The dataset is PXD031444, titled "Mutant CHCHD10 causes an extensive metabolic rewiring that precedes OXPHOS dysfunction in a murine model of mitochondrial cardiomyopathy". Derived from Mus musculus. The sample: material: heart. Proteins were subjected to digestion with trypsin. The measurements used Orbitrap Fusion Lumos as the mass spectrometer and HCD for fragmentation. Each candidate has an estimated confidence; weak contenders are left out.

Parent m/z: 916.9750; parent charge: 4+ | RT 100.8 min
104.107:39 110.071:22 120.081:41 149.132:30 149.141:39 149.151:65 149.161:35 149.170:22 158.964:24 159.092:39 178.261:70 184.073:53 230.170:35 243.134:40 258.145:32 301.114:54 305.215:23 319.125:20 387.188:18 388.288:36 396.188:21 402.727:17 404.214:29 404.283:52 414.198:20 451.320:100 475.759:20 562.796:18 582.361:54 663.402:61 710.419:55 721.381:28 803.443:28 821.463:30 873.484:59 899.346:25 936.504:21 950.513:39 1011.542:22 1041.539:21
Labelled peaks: 451.320 = y1, 582.361 = y2, 710.419 = y3, 873.484 = y4, 562.796 = y6++, 721.381 = y9++, 319.125 = b4, 301.114 = b4-H2O, 414.198 = b5-H2O, 258.145 = int SGL, 387.188 = int SDAL, 110.071 = imm. H, 120.081 = imm. F, 159.092 = imm. W, 305.215 = intact tag
Candidates:
  SSSGLLEWDSK[+304.2071]SDALETLGFLNHYQMK[+304.2071] (good, 90%)
Modified residues: a TMTpro tag on K11 and a TMTpro tag on K27
Calculated monoisotopic mass: 3663.8740 Da
Error: -0.8 ppm
Intensity explained: 40%
Protein's organism: Mus musculus